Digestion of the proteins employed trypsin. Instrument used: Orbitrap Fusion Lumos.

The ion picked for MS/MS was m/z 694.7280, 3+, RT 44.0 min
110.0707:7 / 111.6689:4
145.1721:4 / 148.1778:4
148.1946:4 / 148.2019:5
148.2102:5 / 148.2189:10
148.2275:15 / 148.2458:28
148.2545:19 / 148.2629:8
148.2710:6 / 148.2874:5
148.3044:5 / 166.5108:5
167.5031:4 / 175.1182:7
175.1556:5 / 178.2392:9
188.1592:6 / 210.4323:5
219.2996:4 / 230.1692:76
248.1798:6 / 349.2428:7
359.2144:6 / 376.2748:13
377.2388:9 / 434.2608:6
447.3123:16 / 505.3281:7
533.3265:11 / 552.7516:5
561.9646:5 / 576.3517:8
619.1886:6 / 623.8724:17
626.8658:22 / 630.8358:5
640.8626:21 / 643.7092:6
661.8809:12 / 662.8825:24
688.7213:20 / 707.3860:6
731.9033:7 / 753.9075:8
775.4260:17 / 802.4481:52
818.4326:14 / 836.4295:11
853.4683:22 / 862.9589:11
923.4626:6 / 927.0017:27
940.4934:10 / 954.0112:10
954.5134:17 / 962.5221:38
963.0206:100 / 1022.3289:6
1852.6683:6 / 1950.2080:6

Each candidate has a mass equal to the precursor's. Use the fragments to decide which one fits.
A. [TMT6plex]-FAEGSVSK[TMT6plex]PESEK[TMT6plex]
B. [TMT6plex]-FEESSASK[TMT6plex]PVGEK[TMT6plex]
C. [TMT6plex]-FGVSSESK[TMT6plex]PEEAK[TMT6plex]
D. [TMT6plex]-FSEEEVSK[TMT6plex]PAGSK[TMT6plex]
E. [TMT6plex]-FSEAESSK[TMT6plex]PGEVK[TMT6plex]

Chosen: C ([TMT6plex]-FGVSSESK[TMT6plex]PEEAK[TMT6plex]). Matching b and y ions: 5 for A, 4 for B, 17 for C, 3 for D and 3 for E.

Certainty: 99%
Fragment ions:
230.1692 cleaved tag
349.2428 a1
376.2748 y1
377.2388 b1
434.2608 b2
447.3123 y2
505.3281 a3
533.3265 b3
576.3517 y3
623.8724 y7^2
640.8626 b8^2
688.7213 p-H2O^3
707.3860 b5
731.9033 y9^2
753.9075 b10^2
775.4260 y10^2
802.4481 y5
818.4326 b11^2
836.4295 b6
853.4683 y12^2
923.4626 b7